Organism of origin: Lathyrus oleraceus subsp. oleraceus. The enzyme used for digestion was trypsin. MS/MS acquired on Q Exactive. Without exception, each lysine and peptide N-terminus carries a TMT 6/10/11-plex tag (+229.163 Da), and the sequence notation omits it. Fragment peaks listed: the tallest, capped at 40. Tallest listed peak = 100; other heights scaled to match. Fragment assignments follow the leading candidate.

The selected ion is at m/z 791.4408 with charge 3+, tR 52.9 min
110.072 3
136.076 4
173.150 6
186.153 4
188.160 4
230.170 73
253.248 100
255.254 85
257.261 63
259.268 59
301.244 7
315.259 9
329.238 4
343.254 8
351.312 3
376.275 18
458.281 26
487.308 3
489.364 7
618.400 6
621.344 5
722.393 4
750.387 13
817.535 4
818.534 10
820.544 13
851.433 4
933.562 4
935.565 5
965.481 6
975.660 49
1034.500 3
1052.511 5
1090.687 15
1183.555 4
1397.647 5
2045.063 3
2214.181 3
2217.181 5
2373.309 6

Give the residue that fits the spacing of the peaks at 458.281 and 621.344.
The spacing of 163.063 matches tyrosine (Y), whose residue mass is 163.063.

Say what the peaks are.
y1 +K at 376.275, y2 +I at 489.364, y3 +E at 618.400, y4 +K at 975.660, y5 +N(+0.98) at 1090.687, b1 +I at 343.254, b2 +D at 458.281, b3 +Y at 621.344, b4 +E at 750.387, b5 +T at 851.433, b6 +N at 965.481, b7 +S at 1052.511, b8 +M at 1183.555, b10 +VN(+0.98) at 1397.647, b7-18 at 1034.500, a1 at 315.259, a4 at 722.393, imm. Y at 136.076, cleaved tag at 230.170

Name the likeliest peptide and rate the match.
1) IDYETNSMVN(+0.98)KEIK, 99%